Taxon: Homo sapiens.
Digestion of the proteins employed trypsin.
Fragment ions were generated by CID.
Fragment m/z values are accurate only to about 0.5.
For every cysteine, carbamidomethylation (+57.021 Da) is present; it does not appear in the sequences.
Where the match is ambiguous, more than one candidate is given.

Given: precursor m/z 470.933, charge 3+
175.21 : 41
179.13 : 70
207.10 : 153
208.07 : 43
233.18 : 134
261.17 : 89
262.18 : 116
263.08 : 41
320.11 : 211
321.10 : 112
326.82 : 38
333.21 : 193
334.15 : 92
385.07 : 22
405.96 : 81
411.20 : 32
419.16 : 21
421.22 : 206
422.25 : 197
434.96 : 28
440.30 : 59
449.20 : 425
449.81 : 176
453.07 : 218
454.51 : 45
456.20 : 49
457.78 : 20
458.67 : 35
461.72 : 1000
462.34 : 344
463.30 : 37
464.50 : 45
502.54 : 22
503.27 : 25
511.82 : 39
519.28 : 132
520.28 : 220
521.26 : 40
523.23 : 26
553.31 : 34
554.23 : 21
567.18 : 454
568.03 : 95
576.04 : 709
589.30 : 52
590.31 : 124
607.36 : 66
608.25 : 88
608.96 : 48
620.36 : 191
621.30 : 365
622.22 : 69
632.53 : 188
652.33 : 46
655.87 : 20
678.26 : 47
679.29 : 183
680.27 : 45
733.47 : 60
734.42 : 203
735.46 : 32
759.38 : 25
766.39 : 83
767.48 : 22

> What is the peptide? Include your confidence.
FLQQLEVFMKK
Probability correct: 98%
Other possibilities: n/a

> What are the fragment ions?
233.18 -> a2 | 261.17 -> b2 | 326.82 -> y5(2+) | 511.82 -> y8(2+) | 553.31 -> y4 | 576.04 -> y9(2+) | 632.53 -> y10(2+) | 652.33 -> y5 | 759.38 -> b6